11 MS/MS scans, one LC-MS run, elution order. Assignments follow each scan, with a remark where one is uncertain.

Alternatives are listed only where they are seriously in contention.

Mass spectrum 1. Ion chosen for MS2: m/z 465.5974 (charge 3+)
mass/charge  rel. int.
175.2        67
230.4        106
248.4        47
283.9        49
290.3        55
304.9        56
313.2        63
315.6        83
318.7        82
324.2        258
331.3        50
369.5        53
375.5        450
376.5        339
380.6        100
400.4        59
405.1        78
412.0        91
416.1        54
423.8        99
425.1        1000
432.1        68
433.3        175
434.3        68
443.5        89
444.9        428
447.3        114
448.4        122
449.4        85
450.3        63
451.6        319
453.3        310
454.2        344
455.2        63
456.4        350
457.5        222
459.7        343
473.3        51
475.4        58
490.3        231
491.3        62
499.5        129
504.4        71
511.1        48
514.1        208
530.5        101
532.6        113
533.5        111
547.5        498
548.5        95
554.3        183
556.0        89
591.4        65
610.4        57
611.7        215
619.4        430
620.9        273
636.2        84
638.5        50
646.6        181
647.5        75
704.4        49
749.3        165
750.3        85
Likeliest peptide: HAAC[Carbamidomethyl]PVLVGNK[TMT6plex] (confidence 0.95)
Identified fragments:
m/z 318.7: b6(2+)
m/z 375.5: b7(2+)
m/z 380.6: y5(2+)
m/z 425.1: b8(2+)
m/z 453.3: b9(2+)
m/z 459.7: precursor-H2O(3+)
m/z 490.3: y2
m/z 491.3: y2 isotope
m/z 530.5: y3-NH3
m/z 547.5: y3
m/z 548.5: y3 isotope
m/z 646.6: y4
m/z 647.5: y4 isotope
m/z 749.3: b7
m/z 750.3: b7 isotope

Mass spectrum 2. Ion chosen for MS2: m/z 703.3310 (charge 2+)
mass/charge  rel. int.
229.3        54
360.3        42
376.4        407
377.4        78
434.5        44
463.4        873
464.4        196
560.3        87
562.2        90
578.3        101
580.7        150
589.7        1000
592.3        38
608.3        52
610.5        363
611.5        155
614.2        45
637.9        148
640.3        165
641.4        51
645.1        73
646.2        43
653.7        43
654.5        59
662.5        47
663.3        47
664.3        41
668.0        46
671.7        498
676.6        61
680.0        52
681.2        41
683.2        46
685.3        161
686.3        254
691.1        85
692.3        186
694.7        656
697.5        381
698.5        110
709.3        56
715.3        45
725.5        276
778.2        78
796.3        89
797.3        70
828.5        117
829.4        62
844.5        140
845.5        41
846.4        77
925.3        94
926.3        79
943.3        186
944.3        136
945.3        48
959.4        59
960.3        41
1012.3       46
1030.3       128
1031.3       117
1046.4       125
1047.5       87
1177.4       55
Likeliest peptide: VEMSDM[Oxidation]SFSK[TMT6plex] (confidence 0.99)
Identified fragments:
m/z 229.3: b2
m/z 360.3: b3
m/z 376.4: y1
m/z 377.4: y1 isotope
m/z 463.4: y2
m/z 464.4: y2 isotope
m/z 562.2: b5
m/z 589.7: y8(2+)
m/z 610.5: y3
m/z 611.5: y3 isotope
m/z 694.7: precursor-H2O(2+)
m/z 697.5: y4
m/z 698.5: y4 isotope
m/z 709.3: b6
m/z 796.3: b7
m/z 844.5: y5
m/z 845.5: y5 isotope
m/z 959.4: y6
m/z 960.3: y6 isotope
m/z 1030.3: b9
m/z 1046.4: y7
m/z 1047.5: y7 isotope

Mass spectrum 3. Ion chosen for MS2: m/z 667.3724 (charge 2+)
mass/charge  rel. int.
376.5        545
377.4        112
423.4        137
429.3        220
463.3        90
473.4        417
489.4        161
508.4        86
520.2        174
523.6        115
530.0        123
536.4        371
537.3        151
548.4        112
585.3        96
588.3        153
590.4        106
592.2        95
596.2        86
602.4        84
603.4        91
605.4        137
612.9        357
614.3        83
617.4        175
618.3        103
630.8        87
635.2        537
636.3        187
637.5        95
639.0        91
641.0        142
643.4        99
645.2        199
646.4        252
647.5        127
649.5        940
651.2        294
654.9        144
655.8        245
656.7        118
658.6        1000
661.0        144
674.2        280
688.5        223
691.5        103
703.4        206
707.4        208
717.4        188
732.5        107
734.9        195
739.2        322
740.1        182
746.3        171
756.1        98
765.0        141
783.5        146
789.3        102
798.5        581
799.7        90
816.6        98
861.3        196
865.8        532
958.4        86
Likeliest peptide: FQM[Oxidation]IPLDPK[TMT6plex] (confidence 0.98)
Identified fragments:
m/z 376.5: y1
m/z 377.4: y1 isotope
m/z 423.4: b3
m/z 473.4: y2
m/z 530.0: y7(2+)
m/z 536.4: b4
m/z 537.3: b4 isotope
m/z 658.6: precursor-H2O(2+)
m/z 798.5: y5
m/z 799.7: y5 isotope

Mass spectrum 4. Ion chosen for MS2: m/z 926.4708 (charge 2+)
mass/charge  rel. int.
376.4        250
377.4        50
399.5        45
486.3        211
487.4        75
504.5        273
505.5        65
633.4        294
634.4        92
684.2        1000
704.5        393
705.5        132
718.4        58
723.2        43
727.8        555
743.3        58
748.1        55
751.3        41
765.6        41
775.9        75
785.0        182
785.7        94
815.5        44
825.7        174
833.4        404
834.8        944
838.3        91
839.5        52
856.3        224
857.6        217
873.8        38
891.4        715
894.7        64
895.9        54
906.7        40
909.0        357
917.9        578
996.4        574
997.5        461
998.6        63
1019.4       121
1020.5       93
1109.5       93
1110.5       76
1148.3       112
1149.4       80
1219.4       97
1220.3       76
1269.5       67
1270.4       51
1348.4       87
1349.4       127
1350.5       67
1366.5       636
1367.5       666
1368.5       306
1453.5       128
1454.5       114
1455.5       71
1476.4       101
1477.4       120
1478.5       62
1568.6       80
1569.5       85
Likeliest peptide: AIVDSPC[Carbamidomethyl]IYEAEQK[TMT6plex] (confidence 0.99)
Identified fragments:
m/z 376.4: y1
m/z 377.4: y1 isotope
m/z 486.3: b5 or y2-H2O
m/z 504.5: y2
m/z 505.5: y2 isotope
m/z 633.4: y3
m/z 634.4: y3 isotope
m/z 684.2: y9(2+)
m/z 704.5: y4
m/z 705.5: y4 isotope
m/z 718.4: y10-H2O(2+)
m/z 727.8: y10(2+)
m/z 743.3: b7
m/z 775.9: y11-H2O(2+)
m/z 785.0: y11(2+)
m/z 815.5: y5-H2O
m/z 825.7: y12-H2O(2+)
m/z 833.4: y5
m/z 834.8: y12(2+)
m/z 838.3: b8-H2O
m/z 839.5: b8-H2O isotope
m/z 856.3: b8
m/z 891.4: y13(2+)
m/z 917.9: precursor-H2O(2+)
m/z 996.4: y6
m/z 997.5: y6 isotope
m/z 1019.4: b9
m/z 1020.5: b9 isotope
m/z 1109.5: y7
m/z 1110.5: y7 isotope
m/z 1148.3: b10
m/z 1149.4: b10 isotope
m/z 1219.4: b11
m/z 1220.3: b11 isotope
m/z 1269.5: y8
m/z 1270.4: y8 isotope
m/z 1348.4: b12
m/z 1366.5: y9
m/z 1367.5: y9 isotope
m/z 1453.5: y10
m/z 1454.5: y10 isotope
m/z 1476.4: b13
m/z 1568.6: y11
m/z 1569.5: y11 isotope

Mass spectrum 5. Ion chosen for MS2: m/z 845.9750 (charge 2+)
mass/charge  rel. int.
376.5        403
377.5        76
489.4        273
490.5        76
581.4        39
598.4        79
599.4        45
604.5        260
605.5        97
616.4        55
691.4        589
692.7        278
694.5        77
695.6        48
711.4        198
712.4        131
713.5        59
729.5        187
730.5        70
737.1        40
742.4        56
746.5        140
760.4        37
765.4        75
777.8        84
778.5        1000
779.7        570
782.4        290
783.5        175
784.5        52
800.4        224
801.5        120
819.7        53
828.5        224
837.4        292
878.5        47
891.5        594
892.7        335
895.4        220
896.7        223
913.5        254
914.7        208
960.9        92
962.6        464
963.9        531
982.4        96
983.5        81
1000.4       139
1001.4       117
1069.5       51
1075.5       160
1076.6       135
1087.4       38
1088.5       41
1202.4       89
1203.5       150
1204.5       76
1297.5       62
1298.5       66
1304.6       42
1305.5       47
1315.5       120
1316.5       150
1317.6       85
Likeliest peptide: SLGETQLALSSDLK[TMT6plex] (confidence 0.99)
Identified fragments:
m/z 376.5: y1
m/z 377.5: y1 isotope
m/z 489.4: y2
m/z 490.5: y2 isotope
m/z 598.4: b6-H2O
m/z 604.5: y3
m/z 605.5: y3 isotope
m/z 616.4: b6
m/z 691.4: y4
m/z 711.4: b7-H2O
m/z 729.5: b7
m/z 730.5: b7 isotope
m/z 760.4: y5-H2O
m/z 778.5: y5
m/z 779.7: y5 isotope
m/z 782.4: b8-H2O
m/z 783.5: b8-H2O isotope
m/z 800.4: b8
m/z 801.5: b8 isotope
m/z 891.5: y6
m/z 895.4: b9-H2O
m/z 913.5: b9
m/z 962.6: y7
m/z 982.4: b10-H2O
m/z 1000.4: b10
m/z 1069.5: b11-H2O
m/z 1075.5: y8
m/z 1076.6: y8 isotope
m/z 1087.4: b11
m/z 1202.4: b12
m/z 1203.5: y9
m/z 1204.5: y9 isotope
m/z 1298.5: b13-NH3
m/z 1304.6: y10
m/z 1315.5: b13

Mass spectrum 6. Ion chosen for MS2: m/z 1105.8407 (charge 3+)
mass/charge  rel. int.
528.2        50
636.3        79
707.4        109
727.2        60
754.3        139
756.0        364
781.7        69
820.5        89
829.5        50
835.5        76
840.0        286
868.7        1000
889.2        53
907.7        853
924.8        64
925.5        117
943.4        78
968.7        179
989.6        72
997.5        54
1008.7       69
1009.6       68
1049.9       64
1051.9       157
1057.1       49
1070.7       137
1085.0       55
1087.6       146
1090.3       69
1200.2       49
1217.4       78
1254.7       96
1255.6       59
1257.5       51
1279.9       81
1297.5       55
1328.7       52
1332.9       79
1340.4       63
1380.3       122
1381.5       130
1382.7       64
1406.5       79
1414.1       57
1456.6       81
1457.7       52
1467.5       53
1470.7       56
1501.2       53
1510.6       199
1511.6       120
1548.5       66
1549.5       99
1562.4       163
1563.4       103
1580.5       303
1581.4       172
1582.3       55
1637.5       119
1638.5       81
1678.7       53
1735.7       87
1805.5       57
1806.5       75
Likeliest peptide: NSMHVDM[Oxidation]ADEAYSIGPAPSQQSYLAMEK[TMT6plex] (confidence 0.55); NSM[Oxidation]HVDMADEAYSIGPAPSQQSYLAMEK[TMT6plex] (confidence 0.45)
Identified fragments for the leading candidate:
m/z 636.3: y3
m/z 707.4: y10(2+) or y4
m/z 756.0: y11(2+)
m/z 781.7: b14-H2O(2+)
m/z 820.5: y5
m/z 840.0: y13(2+)
m/z 868.7: y14(2+)
m/z 925.5: y15(2+)
m/z 968.7: y16(2+)
m/z 1049.9: y17(2+)
m/z 1200.2: b11-NH3
m/z 1217.4: b11
m/z 1340.4: b25(2+)
m/z 1380.3: b12
m/z 1467.5: b13
m/z 1470.7: b27(2+)
m/z 1510.6: y11
m/z 1511.6: y11 isotope
m/z 1562.4: b14-H2O
m/z 1563.4: b14-H2O isotope
m/z 1580.5: b14
m/z 1581.4: b14 isotope
m/z 1637.5: b15
m/z 1638.5: b15 isotope
m/z 1678.7: y13
m/z 1735.7: y14
m/z 1805.5: b17
m/z 1806.5: b17 isotope

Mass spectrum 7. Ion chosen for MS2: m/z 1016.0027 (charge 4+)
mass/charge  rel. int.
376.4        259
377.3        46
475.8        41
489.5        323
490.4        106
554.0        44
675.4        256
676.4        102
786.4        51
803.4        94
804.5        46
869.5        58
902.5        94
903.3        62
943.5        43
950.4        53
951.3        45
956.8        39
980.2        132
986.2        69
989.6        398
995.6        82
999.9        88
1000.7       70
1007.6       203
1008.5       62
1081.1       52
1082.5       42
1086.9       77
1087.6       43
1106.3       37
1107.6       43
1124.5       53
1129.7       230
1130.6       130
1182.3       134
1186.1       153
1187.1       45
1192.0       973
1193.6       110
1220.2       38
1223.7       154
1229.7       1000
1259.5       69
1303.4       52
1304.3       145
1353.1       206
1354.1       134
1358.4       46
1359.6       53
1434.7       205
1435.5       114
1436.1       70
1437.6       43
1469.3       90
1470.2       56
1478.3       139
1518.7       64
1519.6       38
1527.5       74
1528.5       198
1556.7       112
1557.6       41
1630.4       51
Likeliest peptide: TAIYQPQTHPQPAPYGHC[Carbamidomethyl]VTDSGVVYSVGM[Oxidation]QWLK[TMT6plex] (confidence 0.90)
Identified fragments:
m/z 376.4: y1
m/z 377.3: y1 isotope
m/z 475.8: y5(2+)
m/z 489.5: y2
m/z 490.4: y2 isotope
m/z 554.0: y7(2+)
m/z 675.4: y3
m/z 676.4: y3 isotope
m/z 786.4: y4-NH3
m/z 803.4: y4
m/z 804.5: y4 isotope
m/z 902.5: b25(3+)
m/z 950.4: y5
m/z 989.6: y6-H2O
m/z 1007.6: y6
m/z 1008.5: y6 isotope
m/z 1129.7: b31(3+)
m/z 1182.3: b21(2+)
m/z 1192.0: b32(3+)
m/z 1193.6: y8
m/z 1229.7: b33(3+)
m/z 1259.5: y31(3+)
m/z 1353.1: b25(2+)
m/z 1434.7: b26(2+)
m/z 1469.3: b27-H2O(2+)
m/z 1478.3: b27(2+)
m/z 1518.7: b28-H2O(2+)
m/z 1556.7: b29(2+)

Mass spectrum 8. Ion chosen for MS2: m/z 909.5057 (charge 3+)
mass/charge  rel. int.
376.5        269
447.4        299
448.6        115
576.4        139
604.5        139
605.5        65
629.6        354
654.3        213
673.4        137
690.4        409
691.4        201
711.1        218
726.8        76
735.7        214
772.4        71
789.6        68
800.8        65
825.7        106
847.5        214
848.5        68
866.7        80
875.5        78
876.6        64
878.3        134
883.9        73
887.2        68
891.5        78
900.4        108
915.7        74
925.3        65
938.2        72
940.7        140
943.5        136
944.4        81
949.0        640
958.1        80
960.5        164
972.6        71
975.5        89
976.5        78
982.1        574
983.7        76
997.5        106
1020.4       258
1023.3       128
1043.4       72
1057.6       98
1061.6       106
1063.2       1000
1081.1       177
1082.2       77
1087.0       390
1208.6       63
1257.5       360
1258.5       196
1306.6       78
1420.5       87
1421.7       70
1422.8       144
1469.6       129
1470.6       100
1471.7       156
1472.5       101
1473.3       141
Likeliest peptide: ARPVVTVNAGLEVYPSILNQDNK[TMT6plex] (confidence 0.90)
Identified fragments:
m/z 376.5: y1
m/z 604.5: b12(2+)
m/z 629.6: y9(2+)
m/z 654.3: b13(2+)
m/z 711.1: y10(2+)
m/z 735.7: b14(2+)
m/z 847.5: y5
m/z 848.5: y5 isotope
m/z 883.9: b17(2+)
m/z 891.5: b9-NH3
m/z 940.7: b18(2+)
m/z 943.5: y6-NH3
m/z 944.4: y6-NH3 isotope
m/z 960.5: y6
m/z 997.5: b19(2+)
m/z 1061.6: b20(2+)
m/z 1257.5: y9
m/z 1258.5: y9 isotope
m/z 1306.6: b13
m/z 1420.5: y10
m/z 1469.6: b14
m/z 1470.6: b14 isotope

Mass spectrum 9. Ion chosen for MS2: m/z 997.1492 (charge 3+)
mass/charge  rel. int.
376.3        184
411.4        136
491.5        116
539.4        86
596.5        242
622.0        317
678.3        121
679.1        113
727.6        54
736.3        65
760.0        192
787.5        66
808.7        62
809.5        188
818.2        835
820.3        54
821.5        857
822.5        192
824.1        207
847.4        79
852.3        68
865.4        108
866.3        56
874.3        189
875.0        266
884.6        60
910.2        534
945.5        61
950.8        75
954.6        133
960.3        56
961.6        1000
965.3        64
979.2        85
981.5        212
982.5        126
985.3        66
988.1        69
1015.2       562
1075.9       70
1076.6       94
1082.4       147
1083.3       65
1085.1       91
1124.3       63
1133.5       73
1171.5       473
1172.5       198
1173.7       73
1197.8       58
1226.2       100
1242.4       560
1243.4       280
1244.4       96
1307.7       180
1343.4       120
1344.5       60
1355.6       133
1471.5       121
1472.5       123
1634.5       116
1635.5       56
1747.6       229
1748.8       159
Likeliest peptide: [TMT6plex]-GALC[Carbamidomethyl]DTNPLN[Deamidated]GQYIC[Carbamidomethyl]TC[Carbamidomethyl]PQGYK[TMT6plex] (confidence 0.90)
Identified fragments:
m/z 376.3: y1
m/z 411.4: y5(2+)
m/z 491.5: y6(2+)
m/z 539.4: y2
m/z 596.5: y3
m/z 622.0: y8(2+)
m/z 678.3: y9(2+)
m/z 727.6: b12-H2O(2+)
m/z 736.3: b12(2+)
m/z 760.0: y10(2+)
m/z 818.2: b13(2+)
m/z 821.5: y5
m/z 822.5: y5 isotope
m/z 824.1: y11(2+)
m/z 847.4: b6
m/z 852.3: y12(2+)
m/z 865.4: b14-H2O(2+)
m/z 874.3: b14(2+)
m/z 910.2: y13(2+)
m/z 945.5: b15-H2O(2+)
m/z 954.6: b15(2+)
m/z 961.6: b7
m/z 981.5: y6
m/z 982.5: y6 isotope
m/z 1015.2: y15(2+)
m/z 1082.4: y7
m/z 1083.3: y7 isotope
m/z 1085.1: b17(2+)
m/z 1133.5: b18(2+)
m/z 1171.5: b9
m/z 1172.5: b9 isotope
m/z 1197.8: b19(2+)
m/z 1226.2: b20(2+)
m/z 1242.4: y8
m/z 1243.4: y8 isotope
m/z 1307.7: b21(2+) or y20-H2O(2+)
m/z 1343.4: b11 or y21-H2O(2+)
m/z 1355.6: y9
m/z 1471.5: b12
m/z 1472.5: b12 isotope
m/z 1634.5: b13
m/z 1635.5: b13 isotope

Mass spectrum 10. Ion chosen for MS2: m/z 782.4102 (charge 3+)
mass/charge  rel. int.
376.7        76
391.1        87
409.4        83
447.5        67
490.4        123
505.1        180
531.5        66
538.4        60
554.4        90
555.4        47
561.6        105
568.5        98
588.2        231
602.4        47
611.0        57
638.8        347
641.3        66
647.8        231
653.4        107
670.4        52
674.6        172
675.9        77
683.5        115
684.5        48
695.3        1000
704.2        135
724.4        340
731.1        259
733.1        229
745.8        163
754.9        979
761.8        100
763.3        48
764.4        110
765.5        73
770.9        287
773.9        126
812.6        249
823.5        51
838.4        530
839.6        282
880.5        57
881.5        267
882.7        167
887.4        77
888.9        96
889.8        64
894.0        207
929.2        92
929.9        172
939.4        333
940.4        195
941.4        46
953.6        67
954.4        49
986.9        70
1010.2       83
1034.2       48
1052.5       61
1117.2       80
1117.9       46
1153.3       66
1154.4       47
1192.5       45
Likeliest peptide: [TMT6plex]-PAGIDPTPTLTLTGQDEFSR (confidence 0.99)
Identified fragments:
m/z 409.4: y3
m/z 538.4: y4
m/z 568.5: b4
m/z 638.8: b11-H2O(2+)
m/z 647.8: b11(2+)
m/z 653.4: y5
m/z 683.5: b5
m/z 704.2: b12(2+)
m/z 733.1: y13(2+)
m/z 754.9: b13(2+)
m/z 773.9: b14-H2O(2+)
m/z 838.4: y7
m/z 881.5: b7
m/z 939.4: y8
m/z 940.4: y8 isotope
m/z 1010.2: y19(2+)
m/z 1052.5: y9
m/z 1192.5: b10

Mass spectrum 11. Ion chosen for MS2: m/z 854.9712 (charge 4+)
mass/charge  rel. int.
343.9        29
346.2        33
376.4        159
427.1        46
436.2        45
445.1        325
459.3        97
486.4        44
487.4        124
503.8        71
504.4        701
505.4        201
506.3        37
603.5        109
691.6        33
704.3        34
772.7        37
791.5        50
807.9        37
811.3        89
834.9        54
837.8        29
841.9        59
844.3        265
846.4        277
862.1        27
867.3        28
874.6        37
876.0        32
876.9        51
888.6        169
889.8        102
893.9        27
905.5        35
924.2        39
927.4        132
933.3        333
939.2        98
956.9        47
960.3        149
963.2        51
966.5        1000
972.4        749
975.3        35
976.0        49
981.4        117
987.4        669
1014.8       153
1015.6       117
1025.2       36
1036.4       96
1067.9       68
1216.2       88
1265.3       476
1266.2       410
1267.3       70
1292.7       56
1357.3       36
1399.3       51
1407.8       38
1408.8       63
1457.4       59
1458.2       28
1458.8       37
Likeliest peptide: TDELPQLVTLPHPNLHGPEILDVPSTVQK[TMT6plex] (confidence 0.99)
Identified fragments:
m/z 346.2: b3
m/z 376.4: y1
m/z 445.1: y6(2+)
m/z 459.3: b4
m/z 486.4: y2-H2O
m/z 487.4: y2-NH3
m/z 504.4: y2
m/z 505.4: y2 isotope
m/z 603.5: y3
m/z 791.5: y5
m/z 834.9: b15(2+)
m/z 844.3: b23(3+)
m/z 888.6: y6
m/z 939.2: b26(3+)
m/z 987.4: y25(3+)
m/z 1014.8: b28(3+)
m/z 1265.3: b23(2+)
m/z 1357.3: b25(2+)
m/z 1407.8: b26(2+)
m/z 1457.4: b27(2+)

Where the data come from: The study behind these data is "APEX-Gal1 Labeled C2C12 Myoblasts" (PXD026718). Sampled organism(s): Mus musculus. Lysate methanol-precipitated, dissolved in urea, reduced with TCEP, alkylated with iodoacetamide, biotinylated proteins enriched on streptavidin beads, trypsin digested, TMT labeled and pooled; EASY PepMap RSLC C18 nanoLC on Orbitrap Fusion Tribrid. The sample: strain: C2C12; material: myoblast cells; treatment: APEX-galectin-1 proximity labeling; extract: streptavidin enrichment of biotinylated proteins. Digest: trypsin. MS/MS on Orbitrap Fusion, fragmentation by CID. Fragments were measured at unit resolution, so match them within 0.5 m/z.